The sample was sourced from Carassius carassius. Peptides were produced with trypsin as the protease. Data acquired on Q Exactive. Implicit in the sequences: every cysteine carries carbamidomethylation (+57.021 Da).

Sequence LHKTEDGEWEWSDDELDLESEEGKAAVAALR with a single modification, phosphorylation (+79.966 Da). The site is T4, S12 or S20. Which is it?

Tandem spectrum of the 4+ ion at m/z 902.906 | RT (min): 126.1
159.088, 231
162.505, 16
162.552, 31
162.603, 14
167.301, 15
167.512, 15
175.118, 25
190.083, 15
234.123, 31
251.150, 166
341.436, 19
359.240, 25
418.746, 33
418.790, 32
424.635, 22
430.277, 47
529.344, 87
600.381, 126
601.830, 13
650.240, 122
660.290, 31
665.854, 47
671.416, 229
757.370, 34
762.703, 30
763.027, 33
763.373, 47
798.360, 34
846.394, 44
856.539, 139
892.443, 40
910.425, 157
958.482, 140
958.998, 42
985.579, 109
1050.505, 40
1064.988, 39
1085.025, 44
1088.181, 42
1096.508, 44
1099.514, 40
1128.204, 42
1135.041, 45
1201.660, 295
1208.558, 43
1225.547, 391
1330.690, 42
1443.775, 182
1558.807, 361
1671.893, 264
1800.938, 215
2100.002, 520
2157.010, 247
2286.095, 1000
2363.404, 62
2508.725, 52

Checked against b8 at 910.425, b9 at 1096.508 and b10 at 1225.547: S12 fits, no fit for T4. Localization to S12 is in line with y12 at 1201.660, y15 at 1558.807 and y16 at 1671.893; localization to S20 is not. LHKTEDGEWEWS[+79.9663]DDELDLESEEGKAAVAALR, modified at S12.

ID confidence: near certain, 99%
Annotated peaks: y21-H3PO4 (2286.095), y20-H3PO4 (2100.002), b10 (1225.547), y15 (1558.807), y12 (1201.660), y16 (1671.893), y7 (671.416), y17 (1800.938), y14 (1443.775), b2 (251.150), b8 (910.425), y18^2 (958.482), y9 (856.539), y6 (600.381), y10 (985.579), y5 (529.344), y4 (430.277), b7-H2O (763.373), y13^2 (665.854), b9 (1096.508), y13 (1330.690), y20-H3PO4^2 (1050.505), y1 (175.118), y3 (359.240)